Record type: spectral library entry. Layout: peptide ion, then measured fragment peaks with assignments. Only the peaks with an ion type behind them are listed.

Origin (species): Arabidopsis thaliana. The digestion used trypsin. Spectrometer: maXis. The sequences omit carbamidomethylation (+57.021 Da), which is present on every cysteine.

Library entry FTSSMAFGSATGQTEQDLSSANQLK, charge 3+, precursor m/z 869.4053
502.296=29 (y4)
536.219=14 (b5-H2O)
573.334=27 (y5)
607.248=16 (b6-H2O)
625.269=16 (b6)
660.364=50 (y6)
747.397=100 (y7)
772.329=20 (b7)
860.484=39 (y8)
898.374=14 (b9-H2O)
975.508=49 (y9)
982.464=16 (y19-H2O++)
1103.568=39 (y10)
1232.610=22 (y11)
1333.656=30 (y12)
Confidence: confident, 99%

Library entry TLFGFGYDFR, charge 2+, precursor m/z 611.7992
305.160=11 (y2-NH3)
322.187=77 (y2)
600.272=14 (y4)
657.298=55 (y5)
804.365=13 (y6)
861.390=100 (y7)
1008.455=80 (y8)
Confidence: confident, 99%

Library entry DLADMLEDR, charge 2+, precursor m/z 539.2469
290.143=20 (y2)
402.164=37 (y3-NH3)
419.188=33 (y3)
530.242=17 (precursor-H2O++)
532.274=18 (y4)
663.312=100 (y5)
778.338=87 (y6)
849.381=55 (y7)
Confidence: confident, 99%

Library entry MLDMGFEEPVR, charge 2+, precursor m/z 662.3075
217.137=33 (a2)
245.131=10 (b2)
277.120=3 (internal FE)
304.095=7 (internal DMG)
354.212=14 (y3-NH3)
360.158=45 (b3)
371.240=31 (y3)
482.270=4 (y4-H2O)
500.281=28 (y4)
611.313=3 (y5-H2O)
629.324=31 (y5)
776.393=27 (y6)
833.415=92 (y7)
964.454=53 (y8)
1079.482=100 (y9)
1192.569=13 (y10)
Confidence: confident, 99%

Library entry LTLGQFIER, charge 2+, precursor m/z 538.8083
299.169=6 (internal LGQ)
304.159=7 (y2)
310.216=5 (b3-H2O)
333.155=7 (internal GQF)
338.174=4 (y5-NH3++)
417.242=21 (y3)
446.238=7 (internal LGQF)
547.288=8 (y4-NH3)
564.314=34 (y4)
675.351=4 (y5-NH3)
692.370=9 (y5)
732.368=13 (y6-NH3)
749.394=100 (y6)
862.479=57 (y7)
963.527=20 (y8)
Confidence: confident, 99%